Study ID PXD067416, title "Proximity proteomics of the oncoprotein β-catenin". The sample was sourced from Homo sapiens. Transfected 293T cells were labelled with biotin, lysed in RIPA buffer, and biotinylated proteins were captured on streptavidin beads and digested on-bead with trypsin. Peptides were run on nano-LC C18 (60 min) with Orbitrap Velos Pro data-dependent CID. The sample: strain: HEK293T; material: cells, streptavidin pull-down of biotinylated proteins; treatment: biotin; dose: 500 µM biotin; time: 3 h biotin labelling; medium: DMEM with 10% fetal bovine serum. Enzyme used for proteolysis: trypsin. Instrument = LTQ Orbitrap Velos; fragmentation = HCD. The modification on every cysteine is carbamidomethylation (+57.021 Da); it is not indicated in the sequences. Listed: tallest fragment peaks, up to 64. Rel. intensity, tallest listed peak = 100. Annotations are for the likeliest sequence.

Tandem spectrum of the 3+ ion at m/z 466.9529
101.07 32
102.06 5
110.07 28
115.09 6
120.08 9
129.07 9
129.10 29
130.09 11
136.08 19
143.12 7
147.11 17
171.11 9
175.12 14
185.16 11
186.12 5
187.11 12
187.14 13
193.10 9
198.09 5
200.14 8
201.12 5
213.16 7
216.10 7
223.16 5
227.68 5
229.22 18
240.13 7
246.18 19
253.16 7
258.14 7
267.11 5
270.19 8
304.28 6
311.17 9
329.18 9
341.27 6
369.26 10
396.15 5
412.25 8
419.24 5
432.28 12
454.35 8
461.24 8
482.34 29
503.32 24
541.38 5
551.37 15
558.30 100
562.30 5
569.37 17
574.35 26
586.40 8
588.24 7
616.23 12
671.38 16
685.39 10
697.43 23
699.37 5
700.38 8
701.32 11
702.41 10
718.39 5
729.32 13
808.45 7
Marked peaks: 101.07 imm Q | 129.10 y1-H2O | 130.09 y1-NH3 | 147.11 y1 | 240.13 int. ASV-H2O | 246.18 y2 | 253.16 b2-NH3 | 258.14 int. ASV | 270.19 b2 | 311.17 int. LSQ-H2O | 329.18 int. LSQ | 341.27 a3 | 369.26 b3 | 432.28 y4 | 454.35 a4 | 482.34 b4 | 503.32 y5 | 541.38 a5 | 551.37 b5-H2O | 569.37 b5 | 574.35 y6 | 685.39 y7-NH3 | 697.43 b6 | 702.41 y7
Match: IRVLSQQAASVVK
Confidence: 99%
Modified residues: none
Calculated monoisotopic mass: 1397.8354 Da
Backbone bonds with an ion: 10 of 12
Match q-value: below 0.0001
Protein match: Adenylosuccinate lyase (ADSL, P30566)
Position in protein: 403-415
Neutral mass: 1397.837 Da
Order not shown by the fragments: I1-R2, S10-V11
Probable co-eluting peptide: LGYEEHIPGQTR, charge 3, m/z 467.24; its peaks: 171.11 b2 | 175.12 y1 | 461.24 y4 | 558.30 y5 | 671.38 y6 | 729.32 b6